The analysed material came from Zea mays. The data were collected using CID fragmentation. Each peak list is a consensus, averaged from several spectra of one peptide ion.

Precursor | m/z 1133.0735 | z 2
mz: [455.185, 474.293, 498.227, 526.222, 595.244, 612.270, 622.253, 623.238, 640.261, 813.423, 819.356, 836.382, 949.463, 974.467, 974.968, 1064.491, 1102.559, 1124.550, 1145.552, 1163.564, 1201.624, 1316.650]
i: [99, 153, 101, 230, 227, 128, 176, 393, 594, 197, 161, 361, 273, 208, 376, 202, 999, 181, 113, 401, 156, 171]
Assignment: GSFYANPVLDVPTTDDVLVSR (0.90)
Modified residues: none; Molecular formula: C101H157N25O34; Theoretical neutral mass: 2264.1325 Da; Order not fixed by the main ion series: G1-Y4, P7-V8, P12-V17, L18-R21
Fragment assignments:
1102.559  y10+
640.261  b6+
1163.564  b11+
623.238  b6-NH3+
836.382  b8+
949.463  b9+
526.222  b5+
1064.491  b10+
813.423  y15++
1124.550  prec-NH3++
622.253  b6-H2O+
1316.650  y12+
819.356  b8-NH3+
1201.624  y11+
474.293  y4+
612.270  a6+
1145.552  b11-H2O+
498.227  a5+
455.185  b4+